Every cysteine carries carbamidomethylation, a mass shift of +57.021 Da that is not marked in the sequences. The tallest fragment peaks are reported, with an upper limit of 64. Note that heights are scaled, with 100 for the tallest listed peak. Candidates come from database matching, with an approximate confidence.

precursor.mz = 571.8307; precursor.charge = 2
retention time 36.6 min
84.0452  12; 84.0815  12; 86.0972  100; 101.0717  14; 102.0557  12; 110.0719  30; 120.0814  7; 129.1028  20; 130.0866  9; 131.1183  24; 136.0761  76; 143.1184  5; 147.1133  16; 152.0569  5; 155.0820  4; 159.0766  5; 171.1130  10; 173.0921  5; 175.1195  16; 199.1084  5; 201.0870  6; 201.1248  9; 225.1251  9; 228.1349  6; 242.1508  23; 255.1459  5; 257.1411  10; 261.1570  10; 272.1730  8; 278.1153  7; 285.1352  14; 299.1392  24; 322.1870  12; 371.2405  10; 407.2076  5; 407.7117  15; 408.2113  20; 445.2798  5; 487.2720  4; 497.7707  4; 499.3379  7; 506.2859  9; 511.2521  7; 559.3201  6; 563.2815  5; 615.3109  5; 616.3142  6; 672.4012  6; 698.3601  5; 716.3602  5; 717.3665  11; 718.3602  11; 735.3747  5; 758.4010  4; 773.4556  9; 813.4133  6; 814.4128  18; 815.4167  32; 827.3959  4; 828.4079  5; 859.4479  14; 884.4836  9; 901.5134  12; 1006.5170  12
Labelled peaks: imm. Q-NH3 84.0452 | imm. K-NH3 84.0815 | imm. L/I 86.0972 | imm. Q 101.0717 | y1-H2O 129.1028 | y1-NH3 130.0866 | y1 147.1133 | b2-NH3 225.1251 | b2 242.1508 | y2 261.1570 | y4 445.2798 | y9-H2O^2 506.2859 | y5 559.3201 | y6 672.4012 | y7 773.4556 | y8-NH3 884.4836 | y8 901.5134
Potential peptides:
1. LQQTLNALNK (confident)
Molecular formula: C49H87N15O16; Mass error: +1.2 ppm; Share of listed intensity explained: 35%; Bonds covered: 7 of 9; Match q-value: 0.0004; From protein: Ras GTPase-activating-like protein IQGAP2 (IQGAP2, Q13576); Location: 1421-1430; Taxon: Homo sapiens; Order taken from the database: L1-Q2, A7-L8

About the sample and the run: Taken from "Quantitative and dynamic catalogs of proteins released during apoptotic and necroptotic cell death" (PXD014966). Taxonomy: Homo sapiens. Sample details: treatment: vehicle (DMSO); time: 7 h; method: label-free. Proteins were digested with trypsin. Fragmentation: HCD.